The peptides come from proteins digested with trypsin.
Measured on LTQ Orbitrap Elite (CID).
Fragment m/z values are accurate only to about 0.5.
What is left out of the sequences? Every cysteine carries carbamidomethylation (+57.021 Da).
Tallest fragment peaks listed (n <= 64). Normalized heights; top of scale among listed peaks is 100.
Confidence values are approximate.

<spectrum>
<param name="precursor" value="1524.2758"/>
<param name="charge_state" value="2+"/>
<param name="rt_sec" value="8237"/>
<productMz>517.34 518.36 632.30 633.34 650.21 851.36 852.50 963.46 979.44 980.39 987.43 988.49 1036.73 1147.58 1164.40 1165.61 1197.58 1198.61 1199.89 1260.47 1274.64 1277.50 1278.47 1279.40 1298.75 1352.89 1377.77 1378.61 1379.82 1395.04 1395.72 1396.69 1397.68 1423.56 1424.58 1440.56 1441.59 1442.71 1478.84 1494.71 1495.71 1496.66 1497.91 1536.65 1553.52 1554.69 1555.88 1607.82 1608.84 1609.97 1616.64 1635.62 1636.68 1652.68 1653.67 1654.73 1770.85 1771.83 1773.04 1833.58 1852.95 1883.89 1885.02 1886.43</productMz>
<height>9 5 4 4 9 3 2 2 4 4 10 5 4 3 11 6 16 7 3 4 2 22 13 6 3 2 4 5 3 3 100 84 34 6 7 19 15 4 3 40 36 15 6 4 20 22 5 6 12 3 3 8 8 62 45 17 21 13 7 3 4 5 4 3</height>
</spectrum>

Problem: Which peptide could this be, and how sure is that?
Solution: (-17.03)-QHQSADNSQGQLYIVPTPIGNLADITQR (very high)

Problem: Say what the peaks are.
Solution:
* 1395.72 = y13
* 1396.69 = y13 iso1
* 1652.68 = b15
* 1653.67 = b15 iso1
* 1494.71 = y14
* 1495.71 = y14 iso1
* 1277.50 = b12
* 1554.69 = b14 iso1
* 1770.85 = y16
* 1553.52 = b14
* 1440.56 = b13
* 1197.58 = y11
* 1441.59 = b13 iso1
* 1771.83 = y16 iso1
* 1278.47 = b12 iso1
* 1164.40 = b11
* 987.43 = y9
* 650.21 = b6
* 517.34 = y4
* 1636.68 = b15-NH3 iso1
* 1635.62 = b15-NH3
* 1198.61 = y11 iso1
* 1424.58 = b13-NH3 iso1
* 1423.56 = b13-NH3
* 1607.82 = y15
* 1883.89 = y17
* 988.49 = y9 iso1
* 1378.61 = y13-NH3
* 1885.02 = y17 iso1
* 979.44 = b9
* 632.30 = y5
* 1260.47 = b12-NH3
* 1536.65 = b14-NH3
* 1377.77 = y13-H2O
* 1298.75 = y12
* 851.36 = b8

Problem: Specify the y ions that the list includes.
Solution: y4, y5, y9, y11, y12, y13, y14, y15, y16 and y17.